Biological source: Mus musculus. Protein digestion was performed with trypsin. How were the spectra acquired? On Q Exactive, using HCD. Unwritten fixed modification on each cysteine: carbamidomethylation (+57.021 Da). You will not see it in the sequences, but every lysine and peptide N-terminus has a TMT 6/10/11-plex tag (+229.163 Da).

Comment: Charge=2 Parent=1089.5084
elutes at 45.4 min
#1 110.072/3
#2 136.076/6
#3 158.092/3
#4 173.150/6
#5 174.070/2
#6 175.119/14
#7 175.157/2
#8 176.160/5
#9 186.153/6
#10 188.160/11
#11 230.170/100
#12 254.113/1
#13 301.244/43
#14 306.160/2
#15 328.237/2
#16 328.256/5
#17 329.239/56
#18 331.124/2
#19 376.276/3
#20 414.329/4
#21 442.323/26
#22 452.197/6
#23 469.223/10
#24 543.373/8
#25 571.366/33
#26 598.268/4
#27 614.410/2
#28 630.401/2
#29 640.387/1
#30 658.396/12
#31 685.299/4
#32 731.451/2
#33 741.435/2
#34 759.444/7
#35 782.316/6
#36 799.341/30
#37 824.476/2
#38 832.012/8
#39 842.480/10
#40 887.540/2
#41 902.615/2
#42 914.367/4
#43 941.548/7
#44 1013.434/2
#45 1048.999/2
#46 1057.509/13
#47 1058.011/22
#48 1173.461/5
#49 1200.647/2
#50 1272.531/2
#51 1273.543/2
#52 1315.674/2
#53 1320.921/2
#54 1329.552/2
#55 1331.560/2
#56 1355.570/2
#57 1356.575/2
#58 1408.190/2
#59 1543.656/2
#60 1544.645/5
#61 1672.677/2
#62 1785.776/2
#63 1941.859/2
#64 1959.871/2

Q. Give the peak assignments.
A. y1 (175.12); y2 (306.16); y3 (469.22); y4 (598.27); y5 (685.30); y6 (799.34); y7 (914.37); y8 (1013.43); y9 (1173.46); y10 (1272.53); b1 (329.24); b2 (442.32); b3 (571.37); b4 (658.40); b5 (759.44); y1-NH3 (158.09); y3-NH3 (452.20); y6-NH3 (782.32); y11-CH4SO (1355.57); y13-CH4SO (1543.66); y15-CH4SO (1785.78); b4-H2O (640.39); b5-H2O (741.44); b6-CH4SO (842.48); b7-CH4SO (941.55); b9-CH4SO (1200.65); b10-CH4SO (1315.67); a1 (301.24); a2 (414.33); a3 (543.37); a4 (630.40); a5 (731.45); precursor-CH4SO²⁺ (1057.51); internal NSE (331.12); immonium Y (136.08); cleaved tag (230.17); precursor-CH4SO²⁺+i (1058.01); y10+i (1273.54); y11-CH4SO+i (1356.58)

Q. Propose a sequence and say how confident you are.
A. VLESTM[+15.9949]VCVDNSEYMR
Estimated probability: 0.99

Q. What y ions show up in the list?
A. y1, y2, y3, y4, y5, y6, y7, y8, y9 and y10.